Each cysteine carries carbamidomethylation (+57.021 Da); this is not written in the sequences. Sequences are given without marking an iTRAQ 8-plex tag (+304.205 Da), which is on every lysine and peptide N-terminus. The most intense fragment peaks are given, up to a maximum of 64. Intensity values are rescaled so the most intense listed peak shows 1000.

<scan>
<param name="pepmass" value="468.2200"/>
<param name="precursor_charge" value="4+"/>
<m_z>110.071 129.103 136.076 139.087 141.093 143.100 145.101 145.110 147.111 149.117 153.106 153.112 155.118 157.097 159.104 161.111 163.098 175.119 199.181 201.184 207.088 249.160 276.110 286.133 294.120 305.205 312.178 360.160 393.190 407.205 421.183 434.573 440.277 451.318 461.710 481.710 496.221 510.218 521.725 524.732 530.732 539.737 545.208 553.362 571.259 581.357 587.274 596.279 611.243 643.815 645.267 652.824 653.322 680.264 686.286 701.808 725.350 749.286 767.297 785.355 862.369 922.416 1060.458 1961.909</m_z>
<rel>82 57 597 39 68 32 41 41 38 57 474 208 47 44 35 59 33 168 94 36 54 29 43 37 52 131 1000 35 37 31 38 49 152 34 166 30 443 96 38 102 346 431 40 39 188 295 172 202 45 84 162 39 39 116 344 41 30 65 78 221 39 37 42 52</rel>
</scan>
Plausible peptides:
#1 YILSS[Phospho]HVDGSDHR	80%
#2 YILS[Phospho]SHVDGSDHR	10%
Precursor neutral mass: 1868.851 Da
Fragment annotation under the best match: 110.071 -> H immonium | 136.076 -> Y immonium | 175.119 -> y1 | 286.133 -> y5^2 | 312.178 -> y2 | 440.277 -> a1 | 461.710 -> y8^2 | 496.221 -> y4-H2O | 539.737 -> y10-H3PO4^2 | 545.208 -> y9^2 | 553.362 -> a2 | 571.259 -> y5 | 581.357 -> b2 | 596.279 -> y11-H3PO4^2 | 645.267 -> y11^2 | 652.824 -> y12-H3PO4^2 | 653.322 -> y12-H3PO4^2 iso1 | 686.286 -> y6 | 701.808 -> y12^2 | 785.355 -> y7 | 922.416 -> y8

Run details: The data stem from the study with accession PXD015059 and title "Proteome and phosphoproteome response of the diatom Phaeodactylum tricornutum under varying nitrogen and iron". Sample from Phaeodactylum tricornutum. The sample: material: cells; fraction: fraction 2. The mass spectrometer used for acquisition was LTQ Orbitrap Velos.